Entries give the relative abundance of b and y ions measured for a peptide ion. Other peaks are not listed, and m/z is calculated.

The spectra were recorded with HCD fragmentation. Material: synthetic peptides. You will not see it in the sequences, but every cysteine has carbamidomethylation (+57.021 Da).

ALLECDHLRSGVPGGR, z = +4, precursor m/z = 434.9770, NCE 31
175.119 6 y1
185.128 16 b2
193.611 14 y4++
289.162 6 y3
345.865 3 y10+++
370.190 1 b9+++
384.207 1 y11+++
386.215 35 y4
393.222 9 y8++
437.551 12 y12+++
449.764 13 y9++
480.565 13 y13+++
485.283 1 y5
542.305 2 y6
555.955 2 y15+++
575.807 22 y11++
626.809 2 b11++
629.337 5 y7
655.823 100 y12++
720.344 75 y13++
776.886 7 y14++

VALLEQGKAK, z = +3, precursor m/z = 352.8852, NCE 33
147.113 91 y1
171.113 63 b2
218.150 42 y2
284.197 11 b3
346.245 19 y3
387.229 18 y7++
403.266 64 y4
443.771 7 y8++
479.290 6 y9++
531.325 53 y5
660.367 100 y6
773.452 73 y7

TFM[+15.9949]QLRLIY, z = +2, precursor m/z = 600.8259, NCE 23
182.081 23 y1
249.123 16 b2
295.165 12 y2
396.159 4 b3
397.205 14 b6++
408.249 2 y3
453.747 100 b7++
476.768 26 y7++
510.289 85 b8++
524.217 5 b4
550.302 5 y8++
564.350 17 y4
637.301 6 b5
677.434 9 y5
793.403 13 b6
805.493 17 y6
906.487 56 b7
952.528 34 y7
1019.571 23 b8

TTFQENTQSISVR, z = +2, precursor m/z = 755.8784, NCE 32
175.119 20 y1
203.103 26 b2
274.187 10 y2
350.171 3 b3
361.219 54 y3
474.303 15 y4
478.230 7 b4
561.336 45 y5
581.297 5 y10++
607.272 6 b5
654.831 4 y11++
689.394 31 y6
721.315 2 b6
790.442 38 y7
904.485 78 y8
1033.527 100 y9
1161.586 47 y10
1308.654 25 y11

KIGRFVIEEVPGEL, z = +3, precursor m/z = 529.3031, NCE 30
132.102 87 y1
242.186 1 b2
261.145 5 y2
318.166 4 y3
407.769 4 b7++
415.219 53 y4
455.309 2 b4
472.290 12 b8++
536.811 95 b9++
586.345 100 b10++
602.377 1 b5
634.872 5 b11++
663.382 23 b12++
701.446 6 b6
727.904 19 b13++
814.530 6 b7
943.572 6 b8
1072.615 28 b9
1171.683 35 b10

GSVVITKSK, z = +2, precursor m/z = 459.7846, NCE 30
145.061 8 b2
147.113 24 y1
234.145 11 y2
244.129 30 b3
288.689 2 y5++
338.224 11 y6++
343.198 17 b4
362.240 13 y3
387.758 10 y7++
431.274 4 y8++
463.287 46 y4
576.372 100 y5
675.440 93 y6
774.508 12 y7

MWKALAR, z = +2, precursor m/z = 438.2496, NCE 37
175.119 26 y1
246.156 5 y2
279.690 3 y5++
318.127 4 b2
359.240 13 y3
372.729 3 y6++
430.277 75 y4
517.259 2 b4
558.372 100 y5
744.452 27 y6

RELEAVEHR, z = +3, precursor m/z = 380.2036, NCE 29
156.593 9 y2++
175.119 32 y1
221.114 8 y3++
264.642 9 b4++
270.648 15 y4++
286.151 14 b2
306.167 15 y5++
312.178 60 y2
399.235 39 b3
441.220 94 y3
528.278 72 b4
540.289 39 y4
599.315 100 b5
611.326 16 y5
698.383 12 b6

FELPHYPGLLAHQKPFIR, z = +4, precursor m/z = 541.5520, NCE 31
175.119 24 y1
277.118 34 b2
312.661 11 b5++
459.243 5 b12+++
459.610 13 y12+++
463.272 13 y7++
498.791 11 y8++
532.324 40 y4
555.333 11 y9++
559.651 20 y14+++
592.002 33 y15+++
611.875 8 y10++
624.314 9 b5
629.697 8 y16+++
640.385 18 y11++
660.419 16 y5
688.912 100 y12++
770.443 41 y13++
788.478 17 y6
838.973 14 y14++
925.537 14 y7
996.574 8 y8

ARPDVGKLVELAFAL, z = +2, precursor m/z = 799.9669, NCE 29
132.102 7 y1
203.139 23 y2
228.146 56 b2
350.207 20 y3
362.709 1 b7++
419.251 9 b8++
421.245 6 y4
440.225 38 b4
468.785 13 b9++
533.306 28 b10++
534.329 6 y5
539.294 36 b5
589.848 46 b11++
596.315 15 b6
625.367 100 b12++
663.371 19 y6
698.901 95 b13++
724.410 33 b7
734.420 79 b14++
762.440 1 y7
837.494 23 b8
936.562 33 b9
1065.605 31 b10
1159.708 4 y11
1178.689 19 b11
1249.726 31 b12
1371.788 5 y13
1396.795 5 b13